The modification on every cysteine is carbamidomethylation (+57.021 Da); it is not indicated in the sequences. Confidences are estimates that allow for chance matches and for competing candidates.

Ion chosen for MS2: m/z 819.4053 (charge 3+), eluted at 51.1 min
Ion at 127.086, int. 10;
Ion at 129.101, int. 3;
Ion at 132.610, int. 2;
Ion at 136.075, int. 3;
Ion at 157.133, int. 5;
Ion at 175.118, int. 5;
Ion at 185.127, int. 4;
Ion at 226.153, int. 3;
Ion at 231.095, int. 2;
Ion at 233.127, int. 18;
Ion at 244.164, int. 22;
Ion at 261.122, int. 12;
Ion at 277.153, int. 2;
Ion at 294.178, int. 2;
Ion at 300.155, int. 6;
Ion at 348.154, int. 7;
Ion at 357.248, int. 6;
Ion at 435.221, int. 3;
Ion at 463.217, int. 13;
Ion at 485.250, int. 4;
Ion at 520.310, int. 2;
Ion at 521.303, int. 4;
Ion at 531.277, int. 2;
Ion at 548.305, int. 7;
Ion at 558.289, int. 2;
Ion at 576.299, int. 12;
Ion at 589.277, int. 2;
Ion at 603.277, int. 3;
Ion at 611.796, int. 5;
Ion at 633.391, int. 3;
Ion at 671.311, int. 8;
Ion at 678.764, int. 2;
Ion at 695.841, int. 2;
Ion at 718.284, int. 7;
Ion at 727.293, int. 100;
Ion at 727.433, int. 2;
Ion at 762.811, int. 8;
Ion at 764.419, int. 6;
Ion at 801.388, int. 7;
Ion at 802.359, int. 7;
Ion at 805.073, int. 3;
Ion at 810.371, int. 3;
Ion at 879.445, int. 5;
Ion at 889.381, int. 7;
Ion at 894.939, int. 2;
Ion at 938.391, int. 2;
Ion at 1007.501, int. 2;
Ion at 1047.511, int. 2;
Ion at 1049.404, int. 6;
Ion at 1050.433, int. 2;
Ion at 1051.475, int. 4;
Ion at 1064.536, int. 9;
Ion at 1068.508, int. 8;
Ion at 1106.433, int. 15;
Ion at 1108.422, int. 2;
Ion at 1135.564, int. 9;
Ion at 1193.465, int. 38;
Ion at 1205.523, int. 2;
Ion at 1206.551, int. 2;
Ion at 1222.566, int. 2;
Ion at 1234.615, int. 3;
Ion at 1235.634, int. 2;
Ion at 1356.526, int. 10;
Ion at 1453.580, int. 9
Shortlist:
1. TENNDHINLK(+43.01)VAGQDGSVVQFK (low, 40%)
2. other (low, 60%)
Neutral mass: 2455.194 Da
Peak labels:
129.10: y1-H2O+
231.10: b2+
277.15: y2-NH3+
294.18: y2+
521.30: y4+
603.28: b10-NH3++
611.80: b10++
764.42: y7+
879.45: y8+
938.39: b8+
1007.50: y9+
1047.51: y10-NH3+
1051.48: b9+
1064.54: y10+
1135.56: y11+
1205.52: b10-NH3+
1222.57: b10+
1234.62: y12+

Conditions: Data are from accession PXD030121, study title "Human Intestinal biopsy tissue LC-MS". Sample from Homo sapiens. Recorded for this sample: material: colon biopsy tissue; clinical group: severe ulcerative colitis; treatment: none (no infliximab history). Peptides were produced with trypsin as the protease. Fragmentation: HCD; instrument: Orbitrap Exploris 480.